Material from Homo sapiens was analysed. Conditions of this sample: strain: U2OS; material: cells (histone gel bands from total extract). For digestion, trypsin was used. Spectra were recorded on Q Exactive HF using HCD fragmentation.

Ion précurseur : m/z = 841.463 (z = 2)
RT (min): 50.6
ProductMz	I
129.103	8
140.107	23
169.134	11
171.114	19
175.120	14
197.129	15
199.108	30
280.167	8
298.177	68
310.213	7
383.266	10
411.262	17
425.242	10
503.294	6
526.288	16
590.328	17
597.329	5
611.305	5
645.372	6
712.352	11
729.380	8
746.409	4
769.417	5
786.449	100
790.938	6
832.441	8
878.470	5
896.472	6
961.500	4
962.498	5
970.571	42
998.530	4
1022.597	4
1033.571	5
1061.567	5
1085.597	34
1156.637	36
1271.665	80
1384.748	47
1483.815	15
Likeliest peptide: TPVIDADK[Propionyl]PVSSQLR, fairly confident, 90%
Modifications: propionylation on K8
Calculated monoisotopic mass: 1680.9046 Da
Matched intensity: 88%
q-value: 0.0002
Species: Homo sapiens
Measured neutral mass: 1680.911 Da
Order not shown by the fragments: P9-V10, S12-L14
Matched peaks:
786.45  y7
1271.67  y11
298.18  b3
1384.75  y12
970.57  y8
1156.64  y10
1085.60  y9
199.11  b2
171.11  a2
590.33  y5
411.26  b4
526.29  b5
1483.82  y13
197.13  internal-PV
175.12  y1
712.35  b7
169.13  internal-PV-28
383.27  a4
425.24  internal-PVID
280.17  b3-18
310.21  internal-PVI
790.94  y14^2+
503.29  y4
896.47  b8
878.47  b8-18
597.33  b6
769.42  y7-17
611.31  internal-PVIDAD